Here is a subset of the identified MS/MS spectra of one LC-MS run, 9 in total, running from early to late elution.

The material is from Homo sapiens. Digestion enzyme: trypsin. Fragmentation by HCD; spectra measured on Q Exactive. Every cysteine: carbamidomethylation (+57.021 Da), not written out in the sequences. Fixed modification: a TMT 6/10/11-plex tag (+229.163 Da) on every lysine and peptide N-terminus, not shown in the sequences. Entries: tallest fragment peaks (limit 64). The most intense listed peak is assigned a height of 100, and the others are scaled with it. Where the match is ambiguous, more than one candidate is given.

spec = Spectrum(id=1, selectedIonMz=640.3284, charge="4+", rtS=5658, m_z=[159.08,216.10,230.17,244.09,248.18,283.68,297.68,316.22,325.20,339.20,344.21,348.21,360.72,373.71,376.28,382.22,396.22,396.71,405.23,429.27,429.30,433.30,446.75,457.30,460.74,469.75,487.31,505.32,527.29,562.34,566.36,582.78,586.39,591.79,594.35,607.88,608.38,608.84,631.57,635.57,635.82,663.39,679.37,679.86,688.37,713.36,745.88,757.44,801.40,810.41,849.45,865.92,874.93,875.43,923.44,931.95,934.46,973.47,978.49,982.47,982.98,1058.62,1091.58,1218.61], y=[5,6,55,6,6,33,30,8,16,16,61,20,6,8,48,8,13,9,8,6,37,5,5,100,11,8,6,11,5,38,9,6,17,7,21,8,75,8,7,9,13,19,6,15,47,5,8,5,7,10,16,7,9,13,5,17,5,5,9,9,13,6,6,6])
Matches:
1. NIHTNEEDQRIEGETGEK at M+1 | high
PTMs: only the fixed ones | Calculated mass: 2556.2822 Da | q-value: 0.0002 | Protein match: Glutamate-rich protein 5 (ERICH5, Q6P6B1) | Taxon: Homo sapiens | Measured neutral mass: 2557.284 Da (M+1 peak)
Matched peaks: {"457.30": "b2+", "344.21": "b1+", "230.17": "whole tag", "376.28": "y1+", "688.37": "y10++", "562.34": "y3+", "429.30": "a2+", "297.68": "b3++", "594.35": "b3+", "348.21": "b4++", "663.39": "y4+", "931.95": "y14++", "339.20": "b4-H2O++", "849.45": "y6+", "679.86": "y10-NH3++", "635.82": "prec-NH3++++", "982.98": "y15++ isotope", "396.22": "b5-H2O++", "875.43": "y13++ isotope", "505.32": "y2+", "460.74": "b6-H2O++", "810.41": "y12++", "874.93": "y13++", "978.49": "y7+", "635.57": "prec-H2O++++", "982.47": "y15++", "566.36": "a3+", "316.22": "a1+", "469.75": "b6++", "745.88": "y11++", "405.23": "b5++", "865.92": "y13-H2O++", "591.79": "b8++", "801.40": "y12-H2O++", "216.10": "internal-TN", "679.37": "y10-H2O++", "582.78": "b8-H2O++", "487.31": "y2-H2O+", "244.09": "internal-NE", "1091.58": "y8+", "527.29": "internal-QRIE", "973.47": "y15-H2O++", "159.08": "internal-TG", "923.44": "y14-NH3++"}

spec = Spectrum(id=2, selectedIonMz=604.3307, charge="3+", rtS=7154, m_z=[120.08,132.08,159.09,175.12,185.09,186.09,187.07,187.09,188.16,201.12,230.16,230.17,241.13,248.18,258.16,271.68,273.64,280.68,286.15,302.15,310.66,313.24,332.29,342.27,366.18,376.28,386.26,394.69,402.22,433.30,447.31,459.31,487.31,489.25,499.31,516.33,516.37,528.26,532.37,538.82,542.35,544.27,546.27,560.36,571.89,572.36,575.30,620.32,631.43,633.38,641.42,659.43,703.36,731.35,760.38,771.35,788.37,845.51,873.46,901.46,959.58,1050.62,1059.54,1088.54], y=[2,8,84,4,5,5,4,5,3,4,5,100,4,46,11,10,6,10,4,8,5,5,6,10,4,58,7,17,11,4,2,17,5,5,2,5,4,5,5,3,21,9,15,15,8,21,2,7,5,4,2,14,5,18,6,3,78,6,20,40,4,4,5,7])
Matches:
1. GDSGGQGLWVTM[Oxidation]K at M+1 | fairly high
PTMs: oxidation on M12 | Calculated mass: 1808.9497 Da | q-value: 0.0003 | Protein match: Dedicator of cytokinesis protein 2 (DOCK2, Q92608) | Taxon: Homo sapiens | Measured neutral mass: 1809.970 Da (M+1 peak)
Matched peaks: {"230.17": "whole tag", "159.09": "immonium W", "788.37": "b7+", "376.28": "y1+", "901.46": "b8+", "873.46": "a8+", "731.35": "b6+", "459.31": "y2-CH4SO+", "546.27": "b4+", "560.36": "y3-CH4SO+", "659.43": "y4-CH4SO+", "402.22": "b2+", "760.38": "a7+", "845.51": "y5-CH4SO+", "703.36": "a6+", "489.25": "b3+", "528.26": "b4-H2O+", "771.35": "b7-NH3+"}

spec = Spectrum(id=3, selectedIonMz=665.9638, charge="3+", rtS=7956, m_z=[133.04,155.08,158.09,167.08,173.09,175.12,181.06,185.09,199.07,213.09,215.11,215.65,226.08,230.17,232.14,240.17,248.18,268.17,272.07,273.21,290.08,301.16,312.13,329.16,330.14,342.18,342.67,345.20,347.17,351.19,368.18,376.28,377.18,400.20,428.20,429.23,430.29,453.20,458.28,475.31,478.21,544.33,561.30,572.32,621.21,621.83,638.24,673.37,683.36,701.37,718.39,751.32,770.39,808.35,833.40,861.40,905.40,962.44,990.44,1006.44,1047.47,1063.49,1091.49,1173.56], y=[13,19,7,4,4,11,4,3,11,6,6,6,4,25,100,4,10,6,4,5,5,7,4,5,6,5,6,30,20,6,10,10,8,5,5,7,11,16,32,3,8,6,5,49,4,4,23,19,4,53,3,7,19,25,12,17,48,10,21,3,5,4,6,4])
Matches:
1. DINECETPGICMN[Deamidated]GR | high
PTMs: deamidation on N13 | Calculated mass: 1994.8699 Da | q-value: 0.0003 | Protein match: Fibrillin-1 (FBN1, P35555) | Taxon: Homo sapiens | Measured neutral mass: 1994.870 Da
Matched peaks: {"232.14": "y2+", "701.37": "b4+", "572.32": "b3+", "905.40": "y8+", "458.28": "b2+", "345.20": "b1+", "230.17": "whole tag", "808.35": "y7+", "638.24": "y5+", "990.44": "b6+", "347.17": "y3+", "673.37": "a4+", "155.08": "internal-PG", "861.40": "b5+", "453.20": "y8++", "133.04": "immonium C(cam)", "833.40": "a5+", "430.29": "a2+", "175.12": "y1+", "962.44": "a6+", "478.21": "y4+", "751.32": "y6+", "158.09": "y1-NH3+", "268.17": "internal-PGI", "544.33": "a3+", "1091.49": "b7+", "215.11": "y2-NH3+", "330.14": "y3-NH3+", "329.16": "y3-H2O+", "428.20": "internal-PGIC", "290.08": "internal-EC", "621.21": "y5-NH3+", "683.36": "b4-H2O+", "1063.49": "a7+", "272.07": "internal-EC-H2O", "1006.44": "y9+"}

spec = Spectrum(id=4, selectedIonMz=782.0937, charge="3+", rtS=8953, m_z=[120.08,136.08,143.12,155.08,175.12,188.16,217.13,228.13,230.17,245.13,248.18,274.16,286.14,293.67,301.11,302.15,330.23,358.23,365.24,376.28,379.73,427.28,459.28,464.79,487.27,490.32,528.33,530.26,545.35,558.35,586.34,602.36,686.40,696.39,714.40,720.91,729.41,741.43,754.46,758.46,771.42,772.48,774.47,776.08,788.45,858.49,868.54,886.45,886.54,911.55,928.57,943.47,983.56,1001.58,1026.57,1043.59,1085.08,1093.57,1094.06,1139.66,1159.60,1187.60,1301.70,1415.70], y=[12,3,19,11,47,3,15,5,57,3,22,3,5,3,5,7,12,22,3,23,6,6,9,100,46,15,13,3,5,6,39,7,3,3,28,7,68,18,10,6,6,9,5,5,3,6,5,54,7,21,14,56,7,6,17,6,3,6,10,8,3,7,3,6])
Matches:
1. QEVQGDGPFLDGINVTIRR at M+1 | high
PTMs: only the fixed ones | Calculated mass: 2342.2545 Da | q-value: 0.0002 | Protein match: Ubiquitin-protein ligase E3C (UBE3C, Q15386) | Taxon: Homo sapiens | Measured neutral mass: 2343.259 Da (M+1 peak)
Matched peaks: {"464.79": "y8++", "729.41": "y13++", "230.17": "whole tag", "943.47": "b7+", "886.45": "b6+", "175.12": "y1+", "487.27": "b2+", "586.34": "b3+", "714.40": "b4+", "358.23": "b1+", "911.55": "y8-NH3+", "741.43": "y6-NH3+", "1026.57": "y9-NH3+", "217.13": "internal-PF-CO", "928.57": "y8+", "528.33": "y4-NH3+", "330.23": "a1+", "120.08": "immonium F", "155.08": "internal-GP", "459.28": "a2+", "1139.66": "y10-NH3+", "302.15": "internal-GPF", "720.91": "y13-NH3++", "1187.60": "b9+", "758.46": "y6+", "1415.70": "b11+", "1043.59": "y9+", "771.42": "b5+", "558.35": "a3+", "427.28": "y3-NH3+", "379.73": "y6++", "545.35": "y4+", "776.08": "prec-NH3+++", "228.13": "internal-VQ", "286.14": "internal-LDG", "301.11": "internal-QGD", "530.26": "internal-PFLDG", "245.13": "internal-PF", "1159.60": "a9+", "686.40": "a4+", "1085.08": "b18++", "696.39": "b4-H2O+"}

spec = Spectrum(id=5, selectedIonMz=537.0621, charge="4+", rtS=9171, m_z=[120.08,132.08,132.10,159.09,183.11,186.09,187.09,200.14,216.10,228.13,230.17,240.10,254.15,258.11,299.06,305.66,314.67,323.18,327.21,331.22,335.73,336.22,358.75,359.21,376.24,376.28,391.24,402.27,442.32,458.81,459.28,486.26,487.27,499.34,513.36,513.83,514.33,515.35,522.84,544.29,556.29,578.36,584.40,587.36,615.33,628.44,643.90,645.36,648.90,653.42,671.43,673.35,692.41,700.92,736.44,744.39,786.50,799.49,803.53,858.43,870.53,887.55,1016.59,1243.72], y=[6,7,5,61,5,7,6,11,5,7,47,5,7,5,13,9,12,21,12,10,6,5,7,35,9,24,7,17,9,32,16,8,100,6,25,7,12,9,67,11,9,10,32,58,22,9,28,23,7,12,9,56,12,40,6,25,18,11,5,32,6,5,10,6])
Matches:
1. EQWANLEQLSAIRK at M+1 | high
PTMs: only the fixed ones | Calculated mass: 2143.2155 Da | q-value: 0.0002 | Protein match: Spectrin beta chain, non-erythrocytic 1 (SPTBN1, Q01082) | Taxon: Homo sapiens | Measured neutral mass: 2144.219 Da (M+1 peak)
Matched peaks: {"487.27": "b2+", "522.84": "y7++", "159.09": "immonium W", "587.36": "y8++", "673.35": "b3+", "230.17": "whole tag", "700.92": "y10++", "359.21": "b1+", "858.43": "b5+", "458.81": "y6++", "643.90": "y9++", "744.39": "b4+", "376.28": "y1+", "645.36": "a3+", "786.50": "y5-NH3+", "402.27": "y5++", "459.28": "a2+", "514.33": "y7-NH3++", "692.41": "y10-NH3++", "200.14": "internal-NL-CO", "578.36": "y8-H2O++", "331.22": "a1+", "628.44": "y3-NH3+", "515.35": "y2-NH3+", "186.09": "internal-AN", "228.13": "internal-NL", "358.75": "y4++", "513.83": "y7-H2O++", "736.44": "y11++", "240.10": "internal-EQ-H2O", "803.53": "y5+", "258.11": "internal-EQ"}

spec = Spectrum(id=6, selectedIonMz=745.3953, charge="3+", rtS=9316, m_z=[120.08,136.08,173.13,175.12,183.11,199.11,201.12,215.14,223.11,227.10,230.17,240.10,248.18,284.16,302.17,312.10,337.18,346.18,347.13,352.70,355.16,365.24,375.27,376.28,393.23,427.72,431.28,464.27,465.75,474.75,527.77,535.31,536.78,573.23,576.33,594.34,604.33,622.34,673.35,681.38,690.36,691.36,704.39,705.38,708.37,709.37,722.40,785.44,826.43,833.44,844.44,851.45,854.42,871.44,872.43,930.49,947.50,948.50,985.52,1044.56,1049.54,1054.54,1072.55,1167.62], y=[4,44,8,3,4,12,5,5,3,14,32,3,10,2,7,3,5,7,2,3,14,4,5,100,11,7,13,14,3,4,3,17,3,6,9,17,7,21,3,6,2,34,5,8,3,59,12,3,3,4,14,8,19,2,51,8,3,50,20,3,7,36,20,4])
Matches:
1. YAASSYLSLTPEQW[Dioxidation]K | fairly high
PTMs: dioxidation on W14 | Calculated mass: 2233.1672 Da | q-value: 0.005 | Measured neutral mass: 2233.164 Da
Matched peaks: {"376.28": "y1+", "709.37": "b5+", "872.43": "b6+", "948.50": "y5+", "136.08": "immonium Y", "1054.54": "b8-H2O+", "691.36": "b5-H2O+", "230.17": "whole tag", "622.34": "b4+", "985.52": "b7+", "1072.55": "b8+", "854.42": "b6-H2O+", "594.34": "y2+", "535.31": "b3+", "464.27": "b2+", "227.10": "internal-PE", "355.16": "internal-PEQ", "844.44": "a6+", "722.40": "y3+", "199.11": "internal-TP", "393.23": "b1+", "576.33": "y2-H2O+", "705.38": "y3-NH3+", "930.49": "y5-H2O+", "173.13": "internal-LS-CO", "851.45": "y4+", "1049.54": "y6+", "604.33": "b4-H2O+", "302.17": "internal-SLT", "681.38": "a5+", "573.23": "internal-PEQW[Dioxidation]", "201.12": "internal-LS", "215.14": "internal-LT", "704.39": "y3-H2O+", "183.11": "internal-LS-H2O", "1167.62": "b9-H2O+", "365.24": "a1+", "474.75": "y5++", "833.44": "y4-H2O+", "465.75": "y5-H2O++", "1044.56": "a8+", "284.16": "internal-SLT-H2O", "347.13": "internal-QW[Dioxidation]"}

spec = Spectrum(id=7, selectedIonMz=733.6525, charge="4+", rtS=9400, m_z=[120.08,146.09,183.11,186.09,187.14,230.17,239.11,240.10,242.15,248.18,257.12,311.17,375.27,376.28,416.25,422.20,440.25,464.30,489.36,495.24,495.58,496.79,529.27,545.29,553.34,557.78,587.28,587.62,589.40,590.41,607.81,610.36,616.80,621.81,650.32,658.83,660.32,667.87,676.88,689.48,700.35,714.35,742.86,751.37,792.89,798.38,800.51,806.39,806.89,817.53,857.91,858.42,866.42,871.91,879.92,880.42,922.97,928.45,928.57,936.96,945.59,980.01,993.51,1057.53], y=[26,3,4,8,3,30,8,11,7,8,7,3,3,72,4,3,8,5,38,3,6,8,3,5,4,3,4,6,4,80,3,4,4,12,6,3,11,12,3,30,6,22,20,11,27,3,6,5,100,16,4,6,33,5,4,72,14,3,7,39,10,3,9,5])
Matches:
1. WEDRGPSGQGQGQFLIQQVTLK at M+1 | high
PTMs: only the fixed ones | Calculated mass: 2929.5816 Da | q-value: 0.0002 | Protein match: Mannosyl-oligosaccharide glucosidase (MOGS, Q13724) | Taxon: Homo sapiens | Measured neutral mass: 2930.581 Da (M+1 peak)
Matched peaks: {"806.89": "b13++", "590.41": "y3+", "376.28": "y1+", "880.42": "b14++", "936.96": "b15++", "489.36": "y2+", "689.48": "y4+", "230.17": "whole tag", "120.08": "immonium F", "714.35": "b11++", "742.86": "b12++", "817.53": "y5+", "621.81": "b9++", "660.32": "b3+", "945.59": "y6+", "993.51": "b16++", "186.09": "internal-GQ", "257.12": "internal-QQ", "242.15": "internal-IQ", "928.57": "y6-NH3+", "650.32": "b10++", "800.51": "y5-NH3+", "871.91": "b14-NH3++", "545.29": "b2+", "1057.53": "b7+", "464.30": "y6-H2O++", "416.25": "b1+", "798.38": "b13-NH3++", "529.27": "b7++", "557.78": "b8++", "928.45": "b15-NH3++"}

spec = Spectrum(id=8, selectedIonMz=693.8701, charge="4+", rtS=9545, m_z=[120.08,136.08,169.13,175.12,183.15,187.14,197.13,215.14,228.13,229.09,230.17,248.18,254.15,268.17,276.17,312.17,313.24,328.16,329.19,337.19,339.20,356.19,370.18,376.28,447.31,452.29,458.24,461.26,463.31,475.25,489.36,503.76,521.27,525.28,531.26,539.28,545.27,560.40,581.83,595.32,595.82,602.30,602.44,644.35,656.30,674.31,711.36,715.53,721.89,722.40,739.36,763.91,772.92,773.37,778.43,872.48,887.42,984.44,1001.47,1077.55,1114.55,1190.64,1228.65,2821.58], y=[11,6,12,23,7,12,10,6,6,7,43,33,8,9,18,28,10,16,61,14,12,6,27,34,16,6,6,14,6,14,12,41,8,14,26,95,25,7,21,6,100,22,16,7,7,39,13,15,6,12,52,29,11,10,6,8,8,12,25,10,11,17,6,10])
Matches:
1. EGDAHPLGALPVGTLINNVESEPGR at M+1 | high
PTMs: only the fixed ones | Calculated mass: 2770.4453 Da | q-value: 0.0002 | Protein match: Large ribosomal subunit protein uL2m (MRPL2, Q5T653) | Taxon: Homo sapiens | Measured neutral mass: 2771.451 Da (M+1 peak)
Matched peaks: {"595.82": "b10++", "539.28": "b9++", "329.19": "y3+", "739.36": "b5+", "230.17": "whole tag", "503.76": "b8++", "674.31": "y6+", "763.91": "b14-H2O++", "312.17": "y3-NH3+", "370.18": "b5++", "531.26": "b3+", "1001.47": "y9+", "545.27": "y5+", "175.12": "y1+", "602.30": "b4+", "1190.64": "b10+", "328.16": "internal-NNV", "475.25": "b7++", "711.36": "a5+", "187.14": "internal-TL-CO", "339.20": "internal-PLGA", "722.40": "b13++", "169.13": "internal-PV-CO", "984.44": "y9-NH3+", "772.92": "b14++", "1114.55": "y10+", "1077.55": "b9+", "197.13": "internal-PV", "268.17": "internal-PLG", "254.15": "internal-PVG", "887.42": "y8+", "644.35": "b11++", "229.09": "internal-NN", "656.30": "y6-H2O+", "458.24": "y4+", "228.13": "internal-IN", "452.29": "internal-PLGAL", "215.14": "internal-TL"}

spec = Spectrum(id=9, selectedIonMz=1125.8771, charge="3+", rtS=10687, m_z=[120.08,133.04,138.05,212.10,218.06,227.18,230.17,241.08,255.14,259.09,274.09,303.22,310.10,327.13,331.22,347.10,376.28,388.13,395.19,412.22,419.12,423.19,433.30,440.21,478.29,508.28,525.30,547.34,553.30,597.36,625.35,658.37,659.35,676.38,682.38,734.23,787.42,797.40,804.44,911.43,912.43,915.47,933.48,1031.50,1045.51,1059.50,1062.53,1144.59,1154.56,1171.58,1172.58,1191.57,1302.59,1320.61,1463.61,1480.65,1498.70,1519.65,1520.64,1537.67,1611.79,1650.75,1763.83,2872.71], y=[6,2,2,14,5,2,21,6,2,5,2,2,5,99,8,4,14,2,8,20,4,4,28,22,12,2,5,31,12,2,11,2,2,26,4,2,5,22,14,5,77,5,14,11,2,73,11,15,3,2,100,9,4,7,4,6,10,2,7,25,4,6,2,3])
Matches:
1. TFFGDDFIPNDILIGCEEEEQENGK at M+1 | high
PTMs: only the fixed ones | Calculated mass: 3373.6066 Da | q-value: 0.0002 | Protein match: DNA mismatch repair protein Msh6 (MSH6, P52701) | Taxon: Homo sapiens | Measured neutral mass: 3374.609 Da (M+1 peak)
Matched peaks: {"1172.58": "b8+", "327.13": "internal-PND", "912.43": "b6+", "1059.50": "b7+", "547.34": "y3+", "433.30": "y2+", "676.38": "y4+", "1537.67": "y11+", "440.21": "internal-IPND", "797.40": "b5+", "230.17": "whole tag", "1144.59": "a8+", "804.44": "y5+", "933.48": "y6+", "376.28": "y1+", "212.10": "internal-PN", "553.30": "internal-PNDIL", "478.29": "b2+", "1031.50": "a7+", "1062.53": "y7+", "625.35": "b3+", "1498.70": "b11+", "1191.57": "y8+", "331.22": "b1+", "1520.64": "y11-NH3+", "1320.61": "y9+", "1650.75": "y12+", "120.08": "immonium F", "241.08": "internal-EE-H2O", "1480.65": "y10+", "787.42": "y5-NH3+", "915.47": "y6-H2O+", "218.06": "internal-GC", "259.09": "internal-EE", "682.38": "b4+", "1463.61": "y10-NH3+", "1611.79": "b12+", "419.12": "internal-CEE", "347.10": "internal-GCE", "1154.56": "b8-H2O+", "597.36": "a3+", "1763.83": "y13+", "658.37": "y4-H2O+", "388.13": "internal-EEE", "303.22": "a1+", "1519.65": "y11-H2O+", "133.04": "immonium C(cam)", "227.18": "internal-IL", "659.35": "y4-NH3+"}